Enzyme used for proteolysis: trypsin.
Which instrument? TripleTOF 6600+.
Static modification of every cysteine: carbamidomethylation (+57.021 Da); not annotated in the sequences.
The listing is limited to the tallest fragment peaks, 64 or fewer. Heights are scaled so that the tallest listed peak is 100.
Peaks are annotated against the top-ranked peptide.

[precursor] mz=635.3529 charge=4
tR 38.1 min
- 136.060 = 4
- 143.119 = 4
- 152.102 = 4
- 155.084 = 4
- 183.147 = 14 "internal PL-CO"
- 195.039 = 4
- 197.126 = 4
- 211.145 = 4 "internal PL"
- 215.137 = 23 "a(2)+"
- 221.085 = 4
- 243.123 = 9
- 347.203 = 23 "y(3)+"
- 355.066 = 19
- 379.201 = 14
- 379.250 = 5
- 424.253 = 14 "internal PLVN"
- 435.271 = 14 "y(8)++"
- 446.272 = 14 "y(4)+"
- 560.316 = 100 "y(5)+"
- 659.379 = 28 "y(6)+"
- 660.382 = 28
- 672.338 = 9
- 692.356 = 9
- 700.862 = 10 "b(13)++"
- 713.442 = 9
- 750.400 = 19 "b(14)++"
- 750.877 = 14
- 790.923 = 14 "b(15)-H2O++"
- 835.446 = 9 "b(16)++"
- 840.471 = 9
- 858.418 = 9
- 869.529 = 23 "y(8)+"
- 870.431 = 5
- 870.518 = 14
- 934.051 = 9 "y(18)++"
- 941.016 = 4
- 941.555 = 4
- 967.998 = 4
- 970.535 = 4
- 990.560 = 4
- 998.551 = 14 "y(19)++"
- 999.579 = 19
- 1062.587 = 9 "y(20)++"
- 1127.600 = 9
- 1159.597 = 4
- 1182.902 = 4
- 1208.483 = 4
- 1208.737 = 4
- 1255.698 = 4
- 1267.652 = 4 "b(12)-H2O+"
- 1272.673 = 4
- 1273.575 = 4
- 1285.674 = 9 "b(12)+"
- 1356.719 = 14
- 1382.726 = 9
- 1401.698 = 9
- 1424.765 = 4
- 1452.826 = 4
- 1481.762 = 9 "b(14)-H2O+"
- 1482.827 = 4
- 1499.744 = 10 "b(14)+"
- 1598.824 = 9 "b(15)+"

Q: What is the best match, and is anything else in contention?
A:
  ELATQESGSLLRDVVAPLVNVATR: near certain, 99%

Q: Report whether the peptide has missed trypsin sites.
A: Yes, 1: after R12.